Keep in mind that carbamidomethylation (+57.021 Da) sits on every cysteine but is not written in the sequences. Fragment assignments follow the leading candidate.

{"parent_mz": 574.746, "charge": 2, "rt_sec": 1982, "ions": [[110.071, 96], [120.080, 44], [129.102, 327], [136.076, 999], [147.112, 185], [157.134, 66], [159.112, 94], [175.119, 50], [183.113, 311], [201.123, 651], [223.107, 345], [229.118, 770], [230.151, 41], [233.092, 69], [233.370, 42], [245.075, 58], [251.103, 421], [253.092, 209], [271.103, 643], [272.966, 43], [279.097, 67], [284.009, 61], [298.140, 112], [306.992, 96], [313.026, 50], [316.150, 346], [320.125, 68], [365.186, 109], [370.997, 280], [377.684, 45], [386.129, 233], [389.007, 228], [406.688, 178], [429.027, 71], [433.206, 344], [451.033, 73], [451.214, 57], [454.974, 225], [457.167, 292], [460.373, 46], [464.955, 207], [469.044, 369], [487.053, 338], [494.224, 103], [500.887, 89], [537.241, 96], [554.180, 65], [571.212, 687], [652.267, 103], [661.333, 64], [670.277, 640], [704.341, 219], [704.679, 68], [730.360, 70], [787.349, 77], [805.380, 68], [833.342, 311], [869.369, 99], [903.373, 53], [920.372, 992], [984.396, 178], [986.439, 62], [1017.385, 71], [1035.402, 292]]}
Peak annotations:
271.103,y2 +HD
386.129,y3 +D
457.167,y4 +A
571.212,y5 +N
670.277,y6 +V
833.342,y7 +Y
920.372,y8 +S
1035.402,y9 +D
229.118,b2 +LD
316.150,b3 +S
253.092,y2-H2O
554.180,y5-NH3
652.267,y6-H2O
1017.385,y9-H2O
298.140,b3-H2O
201.123,a2
223.107,int SY-CO
233.092,int SY-H2O
251.103,int SY
110.071,imm(H)
136.076,imm(Y)
Possible sequences: {"LDSYVNADHD": "99%"}
Modified residues: none
Elemental formula: C48H69N13O20
Theoretical neutral mass: 1147.4782 Da
Matched intensity: 61%
Cleavages seen: 8 of 9
Protein's organism: Homo sapiens
Precursor neutral mass: 1147.477 Da
Stretches of unproven order: H9-D10

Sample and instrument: The sample was prepared from Homo sapiens. Fragmentation used: HCD.